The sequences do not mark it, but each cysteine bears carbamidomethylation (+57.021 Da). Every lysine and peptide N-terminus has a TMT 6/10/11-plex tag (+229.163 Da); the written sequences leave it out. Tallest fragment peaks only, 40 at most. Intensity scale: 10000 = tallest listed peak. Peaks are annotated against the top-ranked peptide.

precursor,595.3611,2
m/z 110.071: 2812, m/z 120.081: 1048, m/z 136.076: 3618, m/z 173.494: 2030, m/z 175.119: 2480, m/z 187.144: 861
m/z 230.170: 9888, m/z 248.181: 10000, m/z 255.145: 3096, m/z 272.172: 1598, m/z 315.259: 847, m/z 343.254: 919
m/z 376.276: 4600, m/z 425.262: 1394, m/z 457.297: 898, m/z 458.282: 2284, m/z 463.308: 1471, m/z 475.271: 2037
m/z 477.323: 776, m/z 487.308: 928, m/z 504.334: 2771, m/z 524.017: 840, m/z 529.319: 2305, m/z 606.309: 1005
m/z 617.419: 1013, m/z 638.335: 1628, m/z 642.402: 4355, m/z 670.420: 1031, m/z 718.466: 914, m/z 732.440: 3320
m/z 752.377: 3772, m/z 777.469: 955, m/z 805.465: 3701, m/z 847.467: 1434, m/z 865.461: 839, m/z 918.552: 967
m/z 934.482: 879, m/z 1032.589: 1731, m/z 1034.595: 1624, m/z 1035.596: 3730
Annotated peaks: 175.119: y(1) +R, 272.172: y(2) +P, 732.440: y(6), 847.467: y(7) +D, 343.254: b(1) +I, 458.282: b(2) +D, 529.319: b(3) +A, 642.402: b(4) +L, 805.465: b(5) +Y, 918.552: b(6) +L, 255.145: y(2)-NH3, 315.259: a(1), 777.469: a(5), 136.076: Imm-Y, 230.170: cleaved tag
Proposed sequence: IDALYLPR
How sure: 0.99
Mods: only the fixed ones; Chemical formula: C53[13C]4H93N12[15N]O14; Error: +0.6 ppm; Precursor neutral mass: 1188.708 Da; Order taken from the database: none
Probably co-isolated: SASYNLSLTLQK (3+), giving 376.276: y(1), 475.271: b(3), 504.334: y(2), 617.419: y(3), 638.335: b(4), 718.466: y(4), 752.377: b(5), 865.461: b(6)

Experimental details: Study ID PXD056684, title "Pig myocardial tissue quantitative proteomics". Source species: Sus scrofa domesticus. Sample conditions: strain: Large White; material: myocardial tissue. Protease for the digest: trypsin. Mass spectrometer Orbitrap Fusion, fragmentation HCD.